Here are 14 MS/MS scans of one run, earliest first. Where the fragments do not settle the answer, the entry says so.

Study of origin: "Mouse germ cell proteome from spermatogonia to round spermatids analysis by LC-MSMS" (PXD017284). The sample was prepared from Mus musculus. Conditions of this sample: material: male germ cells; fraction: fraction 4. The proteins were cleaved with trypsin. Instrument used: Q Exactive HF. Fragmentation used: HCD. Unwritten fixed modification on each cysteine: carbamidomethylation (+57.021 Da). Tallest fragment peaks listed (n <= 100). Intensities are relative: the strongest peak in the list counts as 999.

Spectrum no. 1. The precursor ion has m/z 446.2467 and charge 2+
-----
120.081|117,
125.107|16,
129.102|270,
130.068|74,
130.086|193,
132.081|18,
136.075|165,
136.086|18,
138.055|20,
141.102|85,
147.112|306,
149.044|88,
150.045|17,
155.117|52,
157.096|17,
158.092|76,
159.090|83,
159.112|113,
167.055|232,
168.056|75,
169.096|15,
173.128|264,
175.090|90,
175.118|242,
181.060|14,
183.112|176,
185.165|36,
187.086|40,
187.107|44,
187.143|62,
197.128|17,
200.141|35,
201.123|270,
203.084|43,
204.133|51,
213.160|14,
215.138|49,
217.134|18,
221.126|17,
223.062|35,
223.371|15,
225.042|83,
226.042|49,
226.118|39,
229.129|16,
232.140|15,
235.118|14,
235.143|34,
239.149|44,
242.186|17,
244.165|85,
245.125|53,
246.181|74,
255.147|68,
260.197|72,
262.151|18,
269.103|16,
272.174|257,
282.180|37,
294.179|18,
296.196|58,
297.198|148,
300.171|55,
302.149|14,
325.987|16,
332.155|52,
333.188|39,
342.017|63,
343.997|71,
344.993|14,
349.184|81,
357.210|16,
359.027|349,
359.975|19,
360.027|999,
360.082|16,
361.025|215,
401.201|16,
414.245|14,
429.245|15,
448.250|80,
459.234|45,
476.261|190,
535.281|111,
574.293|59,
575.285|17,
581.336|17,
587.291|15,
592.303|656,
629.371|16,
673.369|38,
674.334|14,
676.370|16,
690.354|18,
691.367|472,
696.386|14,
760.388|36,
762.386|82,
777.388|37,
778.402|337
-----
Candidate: LSVGSVSSR
How sure: 0.99
Lower-ranked matches: none
Modifications: none
Elemental formula: C36H66N12O14
Calculated mass: 890.4821 Da
Mass error: -3.7 ppm
Observed mass: 890.479 Da
Fragment matches: 158.092 [y1-NH3], 173.128 [a2], 175.118 [y1], 183.112 [b2-H2O], 201.123 [b2], 245.125 [y2-NH3], 262.151 [y2], 282.180 [b3-H2O], 332.155 [y3-NH3], 349.184 [y3], 357.210 [b4], 448.250 [y4], 535.281 [y5], 574.293 [y6-H2O], 592.303 [y6], 691.367 [y7], 760.388 [y8-H2O], 778.402 [y8]

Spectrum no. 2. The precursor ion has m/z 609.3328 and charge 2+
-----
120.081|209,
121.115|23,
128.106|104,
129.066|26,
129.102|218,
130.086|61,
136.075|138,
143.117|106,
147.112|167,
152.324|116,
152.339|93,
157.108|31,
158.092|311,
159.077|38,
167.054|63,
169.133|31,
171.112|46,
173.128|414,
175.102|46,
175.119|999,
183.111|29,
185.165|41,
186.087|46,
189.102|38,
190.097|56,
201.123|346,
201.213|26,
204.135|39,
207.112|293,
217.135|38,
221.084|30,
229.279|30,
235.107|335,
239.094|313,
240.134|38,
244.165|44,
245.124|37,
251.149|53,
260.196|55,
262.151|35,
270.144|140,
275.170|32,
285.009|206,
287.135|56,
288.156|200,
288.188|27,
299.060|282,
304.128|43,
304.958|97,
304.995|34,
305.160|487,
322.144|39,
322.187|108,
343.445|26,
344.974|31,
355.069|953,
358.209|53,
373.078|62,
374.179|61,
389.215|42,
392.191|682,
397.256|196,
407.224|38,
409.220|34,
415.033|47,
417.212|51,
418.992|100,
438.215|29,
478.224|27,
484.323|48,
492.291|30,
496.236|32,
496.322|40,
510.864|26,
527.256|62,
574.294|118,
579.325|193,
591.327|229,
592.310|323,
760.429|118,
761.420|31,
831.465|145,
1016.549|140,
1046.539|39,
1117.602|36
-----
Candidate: VTGQATYVHLK picked at isotope +1
How sure: 0.90
Lower-ranked matches: none
Modifications: none
Elemental formula: C55H89N15O16
Calculated mass: 1215.6612 Da
Observed mass: 1216.651 Da (M+1 peak)
Fragment matches: 129.102 [y1-H2O], 130.086 [y1-NH3], 136.075 [Y immonium], 147.112 [y1], 173.128 [a2], 183.111 [b2-H2O], 201.123 [b2], 240.134 [b3-H2O], 260.196 [y2], 397.256 [y3], 496.322 [y4], 760.429 [y6], 831.465 [y7], 1016.549 [y9], 1117.602 [y10]

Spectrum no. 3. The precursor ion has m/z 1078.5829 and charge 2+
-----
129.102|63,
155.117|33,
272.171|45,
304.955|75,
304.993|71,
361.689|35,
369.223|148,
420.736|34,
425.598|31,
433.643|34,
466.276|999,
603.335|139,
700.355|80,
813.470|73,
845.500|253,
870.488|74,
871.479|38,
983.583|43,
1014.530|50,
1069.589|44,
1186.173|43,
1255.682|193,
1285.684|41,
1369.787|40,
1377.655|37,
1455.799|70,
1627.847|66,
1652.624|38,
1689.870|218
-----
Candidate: KLASQGDSIGSQLGPIHPPPR picked at isotope +1
How sure: 0.99
Lower-ranked matches: none
Modifications: none
Elemental formula: C94H155N29O29
Calculated mass: 2154.1546 Da
Observed mass: 2155.151 Da (M+1 peak)
Fragment matches: 272.171 [y2], 369.223 [y3], 466.276 [y4], 603.335 [y5], 700.355 [b7], 813.470 [y7], 870.488 [y8], 983.583 [y9], 1255.682 [y12], 1285.684 [b13], 1455.799 [y14], 1627.847 [y16], 1689.870 [b17]

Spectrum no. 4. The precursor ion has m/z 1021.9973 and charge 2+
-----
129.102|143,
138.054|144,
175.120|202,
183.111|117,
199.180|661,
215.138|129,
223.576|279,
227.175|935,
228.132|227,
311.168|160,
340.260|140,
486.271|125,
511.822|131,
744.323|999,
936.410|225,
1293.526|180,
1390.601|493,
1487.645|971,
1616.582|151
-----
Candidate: IILTNPPGQGDYHGCPFR picked at isotope +1
How sure: 0.90
Lower-ranked matches: none
Modifications: only the fixed ones
Elemental formula: C91H136N26O26S
Calculated mass: 2040.9840 Da
Observed mass: 2041.980 Da (M+1 peak)
Fragment matches: 175.120 [y1], 199.180 [a2], 215.138 [int LT], 227.175 [b2], 340.260 [b3], 744.323 [y13(2+)], 936.410 [y7], 1293.526 [y11], 1390.601 [y12], 1487.645 [y13]

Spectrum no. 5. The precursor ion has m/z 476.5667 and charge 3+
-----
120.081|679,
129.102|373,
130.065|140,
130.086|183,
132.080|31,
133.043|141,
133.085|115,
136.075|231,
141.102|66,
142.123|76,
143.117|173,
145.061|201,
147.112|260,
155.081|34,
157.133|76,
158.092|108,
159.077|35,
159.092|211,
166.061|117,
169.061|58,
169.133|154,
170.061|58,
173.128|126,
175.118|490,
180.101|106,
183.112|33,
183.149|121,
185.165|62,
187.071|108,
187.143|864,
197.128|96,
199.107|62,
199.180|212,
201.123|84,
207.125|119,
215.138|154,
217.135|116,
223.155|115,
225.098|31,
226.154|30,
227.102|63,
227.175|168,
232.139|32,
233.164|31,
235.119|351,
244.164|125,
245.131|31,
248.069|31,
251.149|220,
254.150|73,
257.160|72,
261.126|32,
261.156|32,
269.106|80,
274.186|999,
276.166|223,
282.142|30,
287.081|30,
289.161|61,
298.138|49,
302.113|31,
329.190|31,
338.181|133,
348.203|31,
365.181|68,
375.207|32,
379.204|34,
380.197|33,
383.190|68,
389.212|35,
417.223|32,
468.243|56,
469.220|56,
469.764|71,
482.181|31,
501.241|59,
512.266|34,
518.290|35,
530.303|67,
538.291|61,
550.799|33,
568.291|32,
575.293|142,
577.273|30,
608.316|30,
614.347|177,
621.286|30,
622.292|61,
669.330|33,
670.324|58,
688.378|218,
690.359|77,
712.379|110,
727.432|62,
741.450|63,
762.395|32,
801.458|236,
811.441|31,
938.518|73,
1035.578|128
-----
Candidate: SGSCPHLLWDVR picked at isotope +1
How sure: 0.99
Lower-ranked matches: none
Modifications: only the fixed ones
Elemental formula: C62H95N19O18S
Calculated mass: 1425.6823 Da
Observed mass: 1426.678 Da (M+1 peak)
Fragment matches: 133.043 [C(cam) immonium], 145.061 [b2], 158.092 [y1-NH3], 159.092 [W immonium], 175.118 [y1], 257.160 [y2-NH3], 274.186 [y2], 348.203 [int PHL], 389.212 [y3], 469.764 [y7(2+)], 482.181 [int SCPH], 518.290 [y8(2+)], 575.293 [y4], 670.324 [y11(2+)], 688.378 [y5], 762.395 [int PHLLWD], 801.458 [y6], 938.518 [y7], 1035.578 [y8]

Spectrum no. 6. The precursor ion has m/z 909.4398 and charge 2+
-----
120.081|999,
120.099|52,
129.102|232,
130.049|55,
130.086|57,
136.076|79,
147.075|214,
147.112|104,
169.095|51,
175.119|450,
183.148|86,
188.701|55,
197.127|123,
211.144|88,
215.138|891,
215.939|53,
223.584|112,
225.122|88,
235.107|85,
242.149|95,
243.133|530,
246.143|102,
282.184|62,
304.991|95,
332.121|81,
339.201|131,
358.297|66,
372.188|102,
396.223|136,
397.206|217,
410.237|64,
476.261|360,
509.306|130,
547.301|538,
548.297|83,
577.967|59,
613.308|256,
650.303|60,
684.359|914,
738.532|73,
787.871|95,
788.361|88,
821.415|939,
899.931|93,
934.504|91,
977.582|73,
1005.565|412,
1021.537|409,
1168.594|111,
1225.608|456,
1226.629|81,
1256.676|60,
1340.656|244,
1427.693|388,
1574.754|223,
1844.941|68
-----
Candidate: ELFSDGFSIHHAGMLR picked at isotope +1
How sure: 0.99
Lower-ranked matches: none
Modifications: none
Elemental formula: C81H121N23O23S
Calculated mass: 1815.8726 Da
Observed mass: 1816.865 Da (M+1 peak)
Fragment matches: 120.081 [F immonium], 175.119 [y1], 215.138 [a2], 225.122 [b2-H2O], 235.107 [int FS], 243.133 [b2], 372.188 [b3-H2O], 476.261 [y4], 547.301 [y5], 613.308 [y11(2+)], 684.359 [y6], 787.871 [y14(2+)], 821.415 [y7], 899.931 [precursor-H2O(2+)], 934.504 [y8], 1021.537 [y9], 1168.594 [y10], 1225.608 [y11], 1340.656 [y12], 1427.693 [y13], 1574.754 [y14]

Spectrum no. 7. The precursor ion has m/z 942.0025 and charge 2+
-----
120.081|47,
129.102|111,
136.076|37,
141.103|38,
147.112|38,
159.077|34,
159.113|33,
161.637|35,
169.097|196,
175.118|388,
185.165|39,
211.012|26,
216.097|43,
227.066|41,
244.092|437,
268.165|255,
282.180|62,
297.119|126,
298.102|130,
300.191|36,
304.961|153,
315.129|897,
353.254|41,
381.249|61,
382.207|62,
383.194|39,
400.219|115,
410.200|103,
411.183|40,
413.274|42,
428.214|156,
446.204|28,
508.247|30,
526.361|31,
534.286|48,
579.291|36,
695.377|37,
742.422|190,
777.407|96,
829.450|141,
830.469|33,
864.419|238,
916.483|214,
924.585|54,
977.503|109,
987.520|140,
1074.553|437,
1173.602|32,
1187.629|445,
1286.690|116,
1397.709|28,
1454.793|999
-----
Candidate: QDALPAVLSASSPQQLTR picked at isotope +1
How sure: 0.99
Lower-ranked matches: none
Modifications: none
Elemental formula: C80H136N24O28
Calculated mass: 1880.9956 Da
Observed mass: 1881.990 Da (M+1 peak)
Fragment matches: 141.103 [int PA-CO], 159.077 [int SA], 169.097 [int PA], 175.118 [y1], 216.097 [a2], 227.066 [b2-NH3], 244.092 [b2], 268.165 [int PAV], 282.180 [int ALP], 297.119 [b3-H2O], 298.102 [b3-NH3], 300.191 [int VLS], 315.129 [b3], 381.249 [int LPAV], 400.219 [a4], 410.200 [b4-H2O], 411.183 [b4-NH3], 428.214 [b4], 695.377 [b7], 742.422 [y6], 829.450 [y7], 916.483 [y8], 987.520 [y9], 1074.553 [y10], 1187.629 [y11], 1286.690 [y12], 1454.793 [y14]

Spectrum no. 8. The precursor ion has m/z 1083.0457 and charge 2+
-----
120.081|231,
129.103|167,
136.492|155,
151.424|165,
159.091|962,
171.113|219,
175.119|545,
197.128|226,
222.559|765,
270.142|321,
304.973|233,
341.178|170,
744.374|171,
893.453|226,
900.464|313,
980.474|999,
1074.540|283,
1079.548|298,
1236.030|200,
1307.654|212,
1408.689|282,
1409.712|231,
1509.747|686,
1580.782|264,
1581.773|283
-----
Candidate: AVGSPATATTDLVSMTTTQGVR picked at isotope +1
How sure: 0.90
Lower-ranked matches: none
Modifications: none
Elemental formula: C89H154N26O34S
Calculated mass: 2163.0841 Da
Observed mass: 2164.077 Da (M+1 peak)
Fragment matches: 171.113 [b2], 175.119 [y1], 270.142 [int PAT], 341.178 [int VGSP], 893.453 [y8], 980.474 [y9], 1079.548 [y10], 1307.654 [y12], 1408.689 [y13], 1509.747 [y14], 1580.782 [y15], 1581.773 [y15 iso1]

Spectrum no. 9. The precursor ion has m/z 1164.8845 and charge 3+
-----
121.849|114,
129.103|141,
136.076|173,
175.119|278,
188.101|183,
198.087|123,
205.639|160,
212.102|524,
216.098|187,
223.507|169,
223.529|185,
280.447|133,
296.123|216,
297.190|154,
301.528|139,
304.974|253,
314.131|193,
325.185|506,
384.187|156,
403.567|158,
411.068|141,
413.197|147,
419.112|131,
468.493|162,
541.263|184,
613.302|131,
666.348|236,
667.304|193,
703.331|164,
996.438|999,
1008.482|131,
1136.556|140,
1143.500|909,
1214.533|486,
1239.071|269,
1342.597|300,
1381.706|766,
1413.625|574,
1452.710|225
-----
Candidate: SLAPESVQTTPPAPSAQQTWAQAFGGSQGSSSSSR picked at isotope +2
How sure: 0.60
Lower-ranked matches: something else [0.40]
Observed mass: 3491.632 Da (M+2 peak)
Fragment matches: 175.119 [y1], 188.101 [int SQ-CO], 198.087 [int SQ-H2O], 216.098 [int SQ], 384.187 [int PSAQ], 541.263 [int PESVQ], 666.348 [b7-H2O], 667.304 [y7], 996.438 [y11], 1143.500 [y12], 1214.533 [y13], 1239.071 [y25(2+)], 1342.597 [y14], 1413.625 [y15]

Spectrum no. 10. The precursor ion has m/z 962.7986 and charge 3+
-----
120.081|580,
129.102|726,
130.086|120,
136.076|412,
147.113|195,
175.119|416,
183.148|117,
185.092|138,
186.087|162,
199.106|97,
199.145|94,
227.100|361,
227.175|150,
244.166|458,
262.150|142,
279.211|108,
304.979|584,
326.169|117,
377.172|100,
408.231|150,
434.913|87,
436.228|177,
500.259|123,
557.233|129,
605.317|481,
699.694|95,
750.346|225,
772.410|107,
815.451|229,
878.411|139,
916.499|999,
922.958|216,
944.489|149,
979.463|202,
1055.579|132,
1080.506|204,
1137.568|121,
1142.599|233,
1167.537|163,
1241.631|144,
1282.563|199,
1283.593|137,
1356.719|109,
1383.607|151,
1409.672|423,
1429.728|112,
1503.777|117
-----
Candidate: RWVYPLTPEVNFTDSTTQSYTHSR picked at isotope +1
How sure: 0.98
Lower-ranked matches: none
Modifications: none
Elemental formula: C129H189N35O41
Calculated mass: 2884.3780 Da
Observed mass: 2885.374 Da (M+1 peak)
Fragment matches: 120.081 [F immonium], 136.076 [Y immonium], 175.119 [y1], 199.106 [int TP], 227.100 [int PE], 262.150 [y2], 326.169 [int PEV], 408.231 [b6(2+)], 500.259 [y4], 605.317 [b4], 750.346 [y6], 815.451 [b6], 878.411 [y7], 916.499 [b7], 979.463 [y8], 1080.506 [y9], 1142.599 [b9], 1167.537 [y10], 1282.563 [y11], 1383.607 [y12]

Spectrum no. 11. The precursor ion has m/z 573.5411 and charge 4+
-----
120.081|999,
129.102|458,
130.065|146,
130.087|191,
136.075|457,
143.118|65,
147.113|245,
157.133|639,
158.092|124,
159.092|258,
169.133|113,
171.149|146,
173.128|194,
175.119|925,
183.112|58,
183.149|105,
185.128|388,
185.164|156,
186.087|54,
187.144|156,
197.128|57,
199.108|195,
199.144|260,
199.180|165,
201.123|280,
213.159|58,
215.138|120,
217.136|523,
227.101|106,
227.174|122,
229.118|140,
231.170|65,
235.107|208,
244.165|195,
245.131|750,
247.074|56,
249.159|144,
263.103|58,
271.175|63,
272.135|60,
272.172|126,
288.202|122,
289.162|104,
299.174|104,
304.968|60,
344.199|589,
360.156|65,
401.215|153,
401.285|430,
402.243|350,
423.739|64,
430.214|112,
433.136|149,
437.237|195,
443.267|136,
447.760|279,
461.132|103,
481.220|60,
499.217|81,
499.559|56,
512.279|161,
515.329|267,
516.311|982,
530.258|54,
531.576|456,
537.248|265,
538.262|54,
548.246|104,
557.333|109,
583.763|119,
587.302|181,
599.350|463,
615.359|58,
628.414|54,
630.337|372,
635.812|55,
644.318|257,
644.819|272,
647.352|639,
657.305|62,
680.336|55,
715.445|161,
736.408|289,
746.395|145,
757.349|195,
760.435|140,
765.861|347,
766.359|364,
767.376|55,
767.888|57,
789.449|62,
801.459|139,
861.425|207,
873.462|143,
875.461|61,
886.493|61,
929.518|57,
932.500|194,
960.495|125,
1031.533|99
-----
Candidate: RLITDHHWNNAGDLMDLIR picked at isotope +1
How sure: 0.99
Lower-ranked matches: none
Modifications: none
Elemental formula: C99H156N32O29S
Calculated mass: 2289.1437 Da
Observed mass: 2290.135 Da (M+1 peak)
Fragment matches: 158.092 [y1-NH3], 159.092 [W immonium], 175.119 [y1], 271.175 [y2-NH3], 288.202 [y2], 360.156 [int DLM], 401.285 [y3], 437.237 [b7(2+)], 516.311 [y4], 587.302 [b9(2+)], 599.350 [b5], 635.812 [b10-NH3(2+)], 644.318 [b10(2+)], 644.819 [b10(2+) iso1], 647.352 [y5], 736.408 [b6], 757.349 [b13-NH3(2+)], 760.435 [y6], 765.861 [b13(2+)], 766.359 [b13(2+) iso1], 873.462 [b7], 875.461 [y7]

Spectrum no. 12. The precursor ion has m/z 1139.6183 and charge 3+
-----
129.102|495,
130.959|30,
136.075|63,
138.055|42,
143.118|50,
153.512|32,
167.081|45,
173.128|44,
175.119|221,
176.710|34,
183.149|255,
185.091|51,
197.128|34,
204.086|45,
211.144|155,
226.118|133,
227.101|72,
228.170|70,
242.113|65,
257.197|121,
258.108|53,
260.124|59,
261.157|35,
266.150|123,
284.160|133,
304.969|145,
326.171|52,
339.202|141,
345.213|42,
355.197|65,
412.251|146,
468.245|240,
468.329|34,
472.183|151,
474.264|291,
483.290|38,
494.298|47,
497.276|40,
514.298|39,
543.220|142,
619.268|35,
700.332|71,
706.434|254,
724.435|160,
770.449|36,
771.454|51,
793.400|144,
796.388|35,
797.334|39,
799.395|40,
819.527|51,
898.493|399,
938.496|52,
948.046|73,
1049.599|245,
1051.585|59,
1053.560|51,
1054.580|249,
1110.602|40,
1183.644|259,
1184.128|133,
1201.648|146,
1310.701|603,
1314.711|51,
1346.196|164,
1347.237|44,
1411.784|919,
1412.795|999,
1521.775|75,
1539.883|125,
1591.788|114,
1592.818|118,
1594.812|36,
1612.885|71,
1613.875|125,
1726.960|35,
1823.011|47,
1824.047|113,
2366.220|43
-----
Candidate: KKPIQEPEVPQMDAPSVKPIFGVPLVDAVER picked at isotope +3
How sure: 0.70
Lower-ranked matches: KKPIQEPEVPQ(deam)MDAPSVKPIFGVPLVDAVER picked at isotope +2 [0.15]
Observed mass: 3415.833 Da (M+3 peak)
Fragment matches for the first candidate: 129.102 [b2(2+)], 167.081 [int PS-H2O], 175.119 [y1], 183.149 [int PI-CO], 185.091 [int PS], 197.128 [int VP], 211.144 [int PI], 226.118 [int PQ], 227.101 [int EP], 228.170 [int VK], 257.197 [b2], 258.108 [int QE], 261.157 [int IF], 266.150 [int PSV-H2O], 284.160 [int PSV], 326.171 [int PEV], 339.202 [int PIQ], 355.197 [int APSV], 412.251 [int PSVK], 468.245 [int PIQE], 472.183 [int PQMD], 474.264 [y4], 514.298 [int PIFGV], 543.220 [int PQMDA], 706.434 [b6-H2O], 724.435 [b6], 770.449 [y14(2+)], 898.493 [y8], 1049.599 [b9], 1054.580 [y10], 1183.644 [y11-H2O], 1201.648 [y11], 1314.711 [y12], 1411.784 [y13], 1412.795 [y13 iso1], 1521.775 [y28-H2O(2+)], 1539.883 [y14], 1591.788 [b14], 1823.011 [y17]

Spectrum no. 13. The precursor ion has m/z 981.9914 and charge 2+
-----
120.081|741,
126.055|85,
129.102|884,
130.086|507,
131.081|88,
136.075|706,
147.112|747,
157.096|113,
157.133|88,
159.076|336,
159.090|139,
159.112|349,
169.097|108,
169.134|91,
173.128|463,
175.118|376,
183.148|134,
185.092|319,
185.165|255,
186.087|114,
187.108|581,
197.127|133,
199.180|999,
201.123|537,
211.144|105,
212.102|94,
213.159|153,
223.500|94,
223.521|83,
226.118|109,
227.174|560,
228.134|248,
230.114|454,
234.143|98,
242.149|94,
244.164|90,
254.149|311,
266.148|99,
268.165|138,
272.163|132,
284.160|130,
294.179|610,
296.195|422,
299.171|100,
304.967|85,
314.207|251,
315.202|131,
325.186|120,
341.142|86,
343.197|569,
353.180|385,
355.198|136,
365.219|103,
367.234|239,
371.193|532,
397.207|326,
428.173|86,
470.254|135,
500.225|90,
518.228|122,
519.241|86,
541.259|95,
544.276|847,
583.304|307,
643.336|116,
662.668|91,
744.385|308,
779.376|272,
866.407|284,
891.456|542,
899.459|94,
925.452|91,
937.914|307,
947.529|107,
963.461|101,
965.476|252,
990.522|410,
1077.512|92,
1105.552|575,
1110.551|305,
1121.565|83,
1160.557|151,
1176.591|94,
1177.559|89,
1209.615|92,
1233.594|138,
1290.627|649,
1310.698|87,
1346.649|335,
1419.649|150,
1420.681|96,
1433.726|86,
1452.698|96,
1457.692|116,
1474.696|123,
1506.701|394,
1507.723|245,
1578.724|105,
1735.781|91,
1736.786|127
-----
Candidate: LPNFGSHVLTAAEMEAFK picked at isotope +1
How sure: 0.60
Lower-ranked matches: something else [0.40]
Observed mass: 1961.968 Da (M+1 peak)
Fragment matches: 120.081 [F immonium], 129.102 [y1-H2O], 130.086 [y1-NH3], 147.112 [y1], 183.148 [a2], 211.144 [b2], 294.179 [y2], 325.186 [b3], 365.219 [y3], 1110.551 [y10], 1209.615 [y11]

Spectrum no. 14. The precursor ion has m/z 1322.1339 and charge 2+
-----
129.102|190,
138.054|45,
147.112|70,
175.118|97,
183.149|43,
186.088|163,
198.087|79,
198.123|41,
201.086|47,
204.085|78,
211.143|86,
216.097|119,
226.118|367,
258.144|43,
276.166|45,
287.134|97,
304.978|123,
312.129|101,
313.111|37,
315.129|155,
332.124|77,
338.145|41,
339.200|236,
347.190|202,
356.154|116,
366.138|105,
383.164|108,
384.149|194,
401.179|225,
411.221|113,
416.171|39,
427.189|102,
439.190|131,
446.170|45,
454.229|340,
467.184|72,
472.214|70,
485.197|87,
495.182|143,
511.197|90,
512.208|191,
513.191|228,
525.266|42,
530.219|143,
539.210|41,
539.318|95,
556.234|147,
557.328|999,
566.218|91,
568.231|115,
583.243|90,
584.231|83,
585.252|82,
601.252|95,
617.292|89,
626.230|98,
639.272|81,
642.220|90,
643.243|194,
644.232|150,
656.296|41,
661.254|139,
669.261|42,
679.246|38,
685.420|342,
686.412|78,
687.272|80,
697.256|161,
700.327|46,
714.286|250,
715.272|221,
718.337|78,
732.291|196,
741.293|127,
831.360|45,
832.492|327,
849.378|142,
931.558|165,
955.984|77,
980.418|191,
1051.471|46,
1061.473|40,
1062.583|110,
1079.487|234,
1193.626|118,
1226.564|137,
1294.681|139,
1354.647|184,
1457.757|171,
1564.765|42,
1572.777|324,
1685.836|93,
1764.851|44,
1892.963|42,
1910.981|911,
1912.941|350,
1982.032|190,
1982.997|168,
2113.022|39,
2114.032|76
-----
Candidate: GGTNAEMAPQIDYTMMVFKPIAEK picked at isotope +1
How sure: 0.99
Lower-ranked matches: none
Modifications: none
Elemental formula: C116H184N28O36S3
Calculated mass: 2641.2590 Da
Observed mass: 2642.253 Da (M+1 peak)
Fragment matches: 129.102 [y1-H2O], 147.112 [y1], 183.149 [int PI-CO], 186.088 [int NA], 198.087 [b3-H2O], 198.123 [int PQ-CO], 201.086 [int AE], 211.143 [int PI], 216.097 [b3], 226.118 [int PQ], 258.144 [y2-H2O], 287.134 [int TNA], 312.129 [b4-H2O], 313.111 [b4-NH3], 315.129 [int NAE], 332.124 [int AEM], 339.200 [int PQI], 347.190 [y3], 383.164 [b5-H2O], 384.149 [b5-NH3], 401.179 [b5], 411.221 [int PIAE], 446.170 [int NAEM], 454.229 [int PQID], 512.208 [b6-H2O], 513.191 [b6-NH3], 530.219 [b6], 539.318 [y5-H2O], 557.328 [y5], 617.292 [int PQIDY], 643.243 [b7-H2O], 644.232 [b7-NH3], 661.254 [b7], 685.420 [y6], 714.286 [b8-H2O], 715.272 [b8-NH3], 718.337 [int PQIDYT], 732.291 [b8], 832.492 [y7], 931.558 [y8], 955.984 [y16(2+)], 1062.583 [y9], 1193.626 [y10], 1294.681 [y11], 1457.757 [y12], 1572.777 [y13], 1685.836 [y14], 1892.963 [y16-H2O], 1910.981 [y16], 1982.032 [y17], 2113.022 [y18], 2114.032 [y18 iso1]